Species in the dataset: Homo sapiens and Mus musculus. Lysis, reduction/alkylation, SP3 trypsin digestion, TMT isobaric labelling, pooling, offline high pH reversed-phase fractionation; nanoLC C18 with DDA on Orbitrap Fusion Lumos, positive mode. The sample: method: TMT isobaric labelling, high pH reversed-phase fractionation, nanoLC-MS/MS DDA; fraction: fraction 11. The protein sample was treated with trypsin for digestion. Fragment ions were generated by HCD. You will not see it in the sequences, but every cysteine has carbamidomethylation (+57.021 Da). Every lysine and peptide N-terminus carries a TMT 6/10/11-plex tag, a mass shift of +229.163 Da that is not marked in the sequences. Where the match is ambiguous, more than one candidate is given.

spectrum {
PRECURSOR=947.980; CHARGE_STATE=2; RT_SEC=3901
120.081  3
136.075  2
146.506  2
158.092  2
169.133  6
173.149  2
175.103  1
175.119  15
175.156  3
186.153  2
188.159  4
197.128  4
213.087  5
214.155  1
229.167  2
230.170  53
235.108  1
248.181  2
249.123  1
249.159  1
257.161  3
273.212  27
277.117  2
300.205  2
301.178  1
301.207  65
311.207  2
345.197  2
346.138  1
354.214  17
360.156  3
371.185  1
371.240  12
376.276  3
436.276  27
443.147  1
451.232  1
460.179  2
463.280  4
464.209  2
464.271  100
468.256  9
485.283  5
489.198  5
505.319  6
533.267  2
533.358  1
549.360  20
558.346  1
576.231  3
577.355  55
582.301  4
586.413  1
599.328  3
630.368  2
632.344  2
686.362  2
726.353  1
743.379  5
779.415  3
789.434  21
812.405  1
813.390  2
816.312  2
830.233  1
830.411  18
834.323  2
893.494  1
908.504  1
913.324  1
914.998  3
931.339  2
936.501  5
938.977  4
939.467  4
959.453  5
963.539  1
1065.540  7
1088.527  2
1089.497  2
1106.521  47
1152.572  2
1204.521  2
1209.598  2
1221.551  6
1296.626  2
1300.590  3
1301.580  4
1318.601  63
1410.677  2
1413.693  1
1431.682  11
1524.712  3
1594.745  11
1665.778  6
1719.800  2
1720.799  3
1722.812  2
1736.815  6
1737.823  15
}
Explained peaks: 120.081 (immonium F), 136.075 (immonium Y), 158.092 (y1-NH3), 169.133 (PV-CO internal), 175.119 (y1), 197.128 (PV internal), 213.087 (PD internal), 230.170 (cleaved tag), 249.123 (FE-CO internal), 257.161 (y2-NH3), 273.212 (a1), 277.117 (FE internal), 301.207 (b1), 346.138 (SGSN internal), 354.214 (y3-NH3), 360.156 (PDF internal), 371.240 (y3), 436.276 (a2), 464.271 (b2), 468.256 (y4-NH3), 485.283 (y4), 489.198 (PDFE internal), 549.360 (a3), 576.231 (PDFES internal), 577.355 (b3), 582.301 (y5-NH3), 599.328 (y5), 686.362 (y6), 726.353 (y7-NH3), 743.379 (y7), 789.434 (b5), 812.405 (y8-H2O), 813.390 (y8-NH3), 830.411 (y8), 908.504 (a6), 936.501 (b6), 938.977 (precursor-H2O^2), 939.467 (precursor-NH3^2), 959.453 (y9), 1065.540 (b7), 1089.497 (y10-NH3), 1106.521 (y10), 1152.572 (b8), 1204.521 (y11-NH3), 1209.598 (b9), 1221.551 (y11), 1296.626 (b10), 1300.590 (y12-H2O), 1301.580 (y12-NH3), 1318.601 (y12), 1410.677 (b11), 1431.682 (y13), 1524.712 (b12), 1594.745 (y14)
First choice: AYLPDFESGSNNPVR (almost certain, 99%)
Theoretical neutral mass: 1893.9424 Da; Explained intensity: 86%; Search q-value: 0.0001; Protein's organism: Mus musculus; Precursor neutral mass: 1893.945 Da; Stretches of unproven order: P13-V14